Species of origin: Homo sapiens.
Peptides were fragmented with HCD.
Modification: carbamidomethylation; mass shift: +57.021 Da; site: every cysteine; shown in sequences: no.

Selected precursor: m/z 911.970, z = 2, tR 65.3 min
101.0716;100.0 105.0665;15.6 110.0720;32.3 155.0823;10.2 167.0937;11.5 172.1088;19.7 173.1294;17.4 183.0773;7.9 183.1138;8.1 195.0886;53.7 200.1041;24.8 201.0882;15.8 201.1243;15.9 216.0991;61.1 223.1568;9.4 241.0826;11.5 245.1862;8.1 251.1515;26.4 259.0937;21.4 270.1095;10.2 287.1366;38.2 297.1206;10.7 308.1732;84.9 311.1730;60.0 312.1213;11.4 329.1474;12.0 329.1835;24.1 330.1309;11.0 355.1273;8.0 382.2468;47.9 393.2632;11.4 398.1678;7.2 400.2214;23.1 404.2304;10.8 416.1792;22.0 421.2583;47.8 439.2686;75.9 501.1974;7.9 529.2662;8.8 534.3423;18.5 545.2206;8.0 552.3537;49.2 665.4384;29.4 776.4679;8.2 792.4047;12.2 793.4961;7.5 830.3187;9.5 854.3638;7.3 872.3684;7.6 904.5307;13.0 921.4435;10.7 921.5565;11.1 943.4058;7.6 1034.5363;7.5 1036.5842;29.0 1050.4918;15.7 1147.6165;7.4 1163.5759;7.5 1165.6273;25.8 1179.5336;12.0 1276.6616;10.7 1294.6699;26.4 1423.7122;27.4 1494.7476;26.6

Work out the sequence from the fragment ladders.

The 2+ precursor at m/z 911.970 corresponds to a neutral mass of 1821.925 Da.

The y-ion series, read from the C-terminus, with a start of 19.018 (water plus a proton):
y2 245.1862: +226.1684 = a gap consistent with L/I + L/I
y3 382.2468: +137.0606 = H
y4 439.2686: +57.0218 = G
y5 552.3537: +113.0851 = L/I
y6 665.4384: +113.0847 = L/I
y7 793.4961: +128.0577 = Q
y8 921.5565: +128.0604 = Q
y9 1036.5842: +115.0277 = D
y10 1165.6273: +129.0431 = E
y11 1294.6699: +129.0426 = E
y12 1423.7122: +129.0423 = E
y13 1494.7476: +71.0354 = A
How far from the last y ion to MH+? 328.19 = residues left unassigned

b series | from N-terminus | start H+ (1.007):
b2 201.1243: +200.1170 = a gap, perhaps L/I + S, or T + V
b3 329.1835: +128.0592 = Q
b4 400.2214: +71.0379 = A
b5 529.2662: +129.0448 = E

That gives <gap 200.1170>QAEEEDQQLLGH<gap 226.1684>; these steps do not settle the rest. L = Leu or Ile.

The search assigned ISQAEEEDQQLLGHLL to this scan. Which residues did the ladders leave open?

Gap 200.1170 -> IS (200.116)
Gap 226.1684 -> LL (226.168)
Peptide mass: 1821.911 Da (calculated).

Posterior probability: 0.99
Annotation:
101.0716: Q immonium
110.0720: H immonium
167.0937: internal GH-CO
172.1088: internal QA-CO
173.1294: a(2)+
183.0773: internal AE-H2O
183.1138: b(2)-H2O+
195.0886: internal GH
200.1041: internal QA
201.0882: internal AE
201.1243: b(2)+
216.0991: internal SQ
223.1568: internal HL-CO
241.0826: internal EE-H2O
245.1862: y(2)+
251.1515: internal HL
259.0937: internal EE
287.1366: internal SQA
308.1732: internal LGH
311.1730: b(3)-H2O+
312.1213: internal AEE-H2O
329.1474: internal QAE
329.1835: b(3)+
330.1309: internal AEE
382.2468: y(3)+
400.2214: b(4)+
416.1792: internal SQAE
421.2583: y(4)-H2O+
439.2686: y(4)+
501.1974: internal EDQQ
529.2662: b(5)+
552.3537: y(5)+
665.4384: y(6)+
776.4679: y(7)-NH3+
793.4961: y(7)+
904.5307: y(8)-NH3+
921.5565: y(8)+
1036.5842: y(9)+
1147.6165: y(10)-H2O+
1165.6273: y(10)+
1276.6616: y(11)-H2O+
1294.6699: y(11)+
1423.7122: y(12)+
1494.7476: y(13)+